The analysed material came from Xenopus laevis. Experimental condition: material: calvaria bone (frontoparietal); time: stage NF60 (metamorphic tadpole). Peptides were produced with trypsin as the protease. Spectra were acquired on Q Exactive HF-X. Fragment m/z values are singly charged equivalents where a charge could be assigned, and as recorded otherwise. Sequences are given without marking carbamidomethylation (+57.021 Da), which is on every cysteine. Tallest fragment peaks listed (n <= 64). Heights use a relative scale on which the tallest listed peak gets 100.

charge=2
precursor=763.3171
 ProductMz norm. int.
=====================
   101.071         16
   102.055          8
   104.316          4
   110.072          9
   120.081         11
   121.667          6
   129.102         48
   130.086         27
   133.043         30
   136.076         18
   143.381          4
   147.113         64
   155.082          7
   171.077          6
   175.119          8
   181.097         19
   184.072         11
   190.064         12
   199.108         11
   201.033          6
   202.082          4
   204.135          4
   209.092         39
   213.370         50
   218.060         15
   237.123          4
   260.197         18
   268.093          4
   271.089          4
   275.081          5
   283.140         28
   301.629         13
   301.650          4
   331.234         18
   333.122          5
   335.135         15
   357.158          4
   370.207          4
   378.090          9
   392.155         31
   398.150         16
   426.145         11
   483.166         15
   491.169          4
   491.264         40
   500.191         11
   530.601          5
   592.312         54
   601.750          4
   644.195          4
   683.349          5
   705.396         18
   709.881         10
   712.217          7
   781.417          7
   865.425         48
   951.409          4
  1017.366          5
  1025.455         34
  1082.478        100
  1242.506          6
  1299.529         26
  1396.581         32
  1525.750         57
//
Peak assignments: 147.11: y1; 260.20: y2; 331.23: y3; 491.26: y4; 592.31: y5; 705.40: y6; 865.43: y7; 1025.46: y8; 1082.48: y9; 1242.51: y10; 1299.53: y11; 1396.58: y12; 129.10: y1-H2O; 130.09: y1-NH3; 209.09: b2-H2O; 426.15: b4-H2O; 483.17: b5-H2O; 1017.37: b9-H2O; 102.06: a1; 199.11: a2; 155.08: internal PG; 190.06: internal GC-CO; 218.06: internal GC; 275.08: internal GCG; 333.12: internal TCA; 378.09: internal CGC; 133.04: imm C(cam)
First choice: EPGCGCCLTCALK, probability 0.99
Modified residues: only the fixed ones
Formula: C59H100N18O21S4
Monoisotopic mass: 1524.6193 Da
Mass error: +0.2 ppm
Bond coverage: 12 of 12
Precursor neutral mass: 1524.620 Da
Order taken from the database: none